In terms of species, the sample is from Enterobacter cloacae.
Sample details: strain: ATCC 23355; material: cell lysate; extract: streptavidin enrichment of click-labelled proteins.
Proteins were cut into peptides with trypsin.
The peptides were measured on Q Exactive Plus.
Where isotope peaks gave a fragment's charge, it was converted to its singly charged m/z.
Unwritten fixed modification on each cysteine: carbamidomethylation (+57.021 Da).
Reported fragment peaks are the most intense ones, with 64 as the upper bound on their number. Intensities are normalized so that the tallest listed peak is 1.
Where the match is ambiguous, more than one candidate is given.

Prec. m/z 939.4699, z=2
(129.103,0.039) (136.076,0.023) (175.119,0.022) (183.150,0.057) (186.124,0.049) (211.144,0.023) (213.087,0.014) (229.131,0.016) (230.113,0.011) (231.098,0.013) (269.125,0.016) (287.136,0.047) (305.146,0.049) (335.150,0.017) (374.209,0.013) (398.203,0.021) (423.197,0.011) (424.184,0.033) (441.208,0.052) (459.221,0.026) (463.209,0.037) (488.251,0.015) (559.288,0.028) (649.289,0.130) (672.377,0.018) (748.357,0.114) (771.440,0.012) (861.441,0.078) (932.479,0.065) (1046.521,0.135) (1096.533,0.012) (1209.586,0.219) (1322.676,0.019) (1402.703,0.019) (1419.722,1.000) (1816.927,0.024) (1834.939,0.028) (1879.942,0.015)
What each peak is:
136.076	immonium Y
175.119	y1
183.150	int. PI-CO
211.144	int. PI
213.087	b2-H2O
229.131	int. GK[Carbamyl]
231.098	b2
335.150	y2
374.209	int. PIY
441.208	b4-H2O
459.221	b4
463.209	y3
488.251	int. PIYN
559.288	int. PIYNA
649.289	y4
672.377	int. PIYNAI
748.357	y5
861.441	y6
932.479	y7
1046.521	y8
1209.586	y9
1322.676	y10
1402.703	y11-NH3
1419.722	y11
First choice: ETGK[Carbamyl]PIYNAIVWQCR, probable, 90%
PTMs: carbamylation on K4; Monoisotopic mass: 1876.9254 Da; Taxon: Enterobacter cloacae